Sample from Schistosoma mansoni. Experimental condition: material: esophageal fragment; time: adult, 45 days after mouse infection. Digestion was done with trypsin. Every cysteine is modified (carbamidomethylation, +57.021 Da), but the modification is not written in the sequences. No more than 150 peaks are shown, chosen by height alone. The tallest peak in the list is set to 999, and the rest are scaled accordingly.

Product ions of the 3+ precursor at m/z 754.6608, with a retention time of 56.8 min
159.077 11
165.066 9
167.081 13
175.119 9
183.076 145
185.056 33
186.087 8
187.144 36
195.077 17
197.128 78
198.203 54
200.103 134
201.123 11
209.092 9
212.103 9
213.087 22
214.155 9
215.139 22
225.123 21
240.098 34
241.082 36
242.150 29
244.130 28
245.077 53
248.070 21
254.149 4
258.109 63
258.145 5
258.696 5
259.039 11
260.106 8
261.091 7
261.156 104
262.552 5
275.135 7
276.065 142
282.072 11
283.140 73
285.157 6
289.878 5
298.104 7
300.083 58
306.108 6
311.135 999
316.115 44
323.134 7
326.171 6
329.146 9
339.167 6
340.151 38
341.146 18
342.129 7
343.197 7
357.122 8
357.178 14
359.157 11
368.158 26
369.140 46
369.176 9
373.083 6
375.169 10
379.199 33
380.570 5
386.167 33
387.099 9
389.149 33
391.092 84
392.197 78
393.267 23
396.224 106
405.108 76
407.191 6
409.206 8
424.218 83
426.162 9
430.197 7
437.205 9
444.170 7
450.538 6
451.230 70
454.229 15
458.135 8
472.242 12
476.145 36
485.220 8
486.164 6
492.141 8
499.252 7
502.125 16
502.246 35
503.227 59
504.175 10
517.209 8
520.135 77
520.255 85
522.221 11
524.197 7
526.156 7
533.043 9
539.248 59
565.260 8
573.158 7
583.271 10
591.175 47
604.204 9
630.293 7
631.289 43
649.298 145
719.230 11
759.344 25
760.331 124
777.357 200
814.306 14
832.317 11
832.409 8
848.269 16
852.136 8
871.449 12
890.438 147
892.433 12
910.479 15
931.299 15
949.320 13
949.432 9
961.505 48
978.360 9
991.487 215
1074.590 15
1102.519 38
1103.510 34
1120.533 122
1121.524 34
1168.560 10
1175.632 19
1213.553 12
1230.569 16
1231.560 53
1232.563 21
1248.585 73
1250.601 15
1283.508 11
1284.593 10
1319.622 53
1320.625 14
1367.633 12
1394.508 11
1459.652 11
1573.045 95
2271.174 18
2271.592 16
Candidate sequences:
- [-17.0265]-QAQIDCDEAQETLQEQMNK - 99%
Precursor error: +1.3 ppm
Backbone bonds with an ion: 15 of 18
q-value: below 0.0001
Measured neutral mass: 2260.961 Da
Ion assignments: [(261.156, "y2"), (392.197, "y3"), (520.255, "y4"), (649.298, "y5"), (777.357, "y6"), (890.438, "y7"), (991.487, "y8"), (1120.533, "y9"), (1248.585, "y10"), (1319.622, "y11"), (183.076, "b2"), (311.135, "b3"), (424.218, "b4"), (539.248, "b5"), (814.306, "b7"), (244.130, "y2-NH3"), (375.169, "y3-NH3"), (502.246, "y4-H2O"), (503.227, "y4-NH3"), (631.289, "y5-H2O"), (759.344, "y6-H2O"), (760.331, "y6-NH3"), (1102.519, "y9-H2O"), (1230.569, "y10-H2O"), (1231.560, "y10-NH3"), (165.066, "b2-H2O"), (407.191, "b4-NH3"), (522.221, "b5-NH3"), (283.140, "a3"), (396.224, "a4"), (187.144, "int. TL-CO"), (197.128, "int. TL-H2O"), (200.103, "int. AQ"), (214.155, "int. QI-CO"), (215.139, "int. TL"), (240.098, "int. QE-H2O"), (242.150, "int. QI"), (245.077, "int. DE"), (248.070, "int. DC-CO"), (258.109, "int. QE"), (260.106, "int. QM"), (276.065, "int. DC"), (298.104, "int. DEA-H2O"), (316.115, "int. DEA"), (329.146, "int. EAQ"), (341.146, "int. QET-H2O"), (343.197, "int. TLQ"), (357.178, "int. QID"), (359.157, "int. QET"), (368.158, "int. QEQ-H2O"), (386.167, "int. QEQ"), (387.099, "int. CDE-H2O"), (389.149, "int. IDC"), (391.092, "int. DCD"), (405.108, "int. CDE"), (444.170, "int. DEAQ"), (472.242, "int. QETL"), (476.145, "int. CDEA"), (499.252, "int. LQEQ"), (504.175, "int. IDCD"), (517.209, "int. QIDC"), (520.135, "int. DCDE"), (1232.563, "y10-NH3 13C"), (1320.625, "y11 13C")]